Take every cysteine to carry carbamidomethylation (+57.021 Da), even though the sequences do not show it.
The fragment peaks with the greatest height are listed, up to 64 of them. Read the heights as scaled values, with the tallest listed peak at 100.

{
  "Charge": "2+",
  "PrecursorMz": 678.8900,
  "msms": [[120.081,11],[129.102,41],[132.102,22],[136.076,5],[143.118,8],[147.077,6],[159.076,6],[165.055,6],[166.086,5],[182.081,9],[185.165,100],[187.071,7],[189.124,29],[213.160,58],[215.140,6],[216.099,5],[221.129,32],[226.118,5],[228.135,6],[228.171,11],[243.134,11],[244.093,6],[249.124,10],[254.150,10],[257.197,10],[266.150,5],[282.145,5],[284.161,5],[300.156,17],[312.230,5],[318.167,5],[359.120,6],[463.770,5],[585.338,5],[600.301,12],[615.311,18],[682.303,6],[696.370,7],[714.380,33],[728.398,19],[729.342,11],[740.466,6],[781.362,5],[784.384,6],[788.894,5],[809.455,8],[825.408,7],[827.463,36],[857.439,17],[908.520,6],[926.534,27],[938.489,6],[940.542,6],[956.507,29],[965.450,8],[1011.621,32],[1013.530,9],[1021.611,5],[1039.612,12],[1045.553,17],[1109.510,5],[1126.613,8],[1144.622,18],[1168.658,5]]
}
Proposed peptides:
- VIVKKGDGEIEGL (high)
Molecular formula: C60H105N15O20; Theoretical neutral mass: 1355.7660 Da; Mass error: -0.4 ppm; Matched intensity: 44%; Backbone bonds with an ion: 7 of 12; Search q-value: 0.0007; Neutral mass: 1355.765 Da
Assignments: y1 = 132.102, y2 = 189.124, y3 = 318.167, y10 = 1045.553, y11 = 1144.622, b2 = 213.160, b3 = 312.230, b7 = 740.466, b9 = 926.534, b9^2 = 463.770, b10 = 1039.612, b11 = 1168.658, y3-H2O = 300.156, y11-H2O = 1126.613, b9-H2O = 908.520, b10-H2O = 1021.611, a2 = 185.165, a10 = 1011.621, internal-GDGE = 359.120

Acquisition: The material is from Caenorhabditis elegans. The sample: strain: syp-4::ha(ie29); gfp::cosa-1(meIs8); genotype: HA-tagged SYP-4, GFP-tagged COSA-1; material: meiotic nuclei from germline; time: young adult (48 hours after L1); medium: peptone-enriched nematode growth medium with E. coli OP50; treatment: bait: anti-HA antibody (SYP-4::HA); extract: anti-HA immunoprecipitation, in-gel digestion. The enzyme used for digestion was chymotrypsin.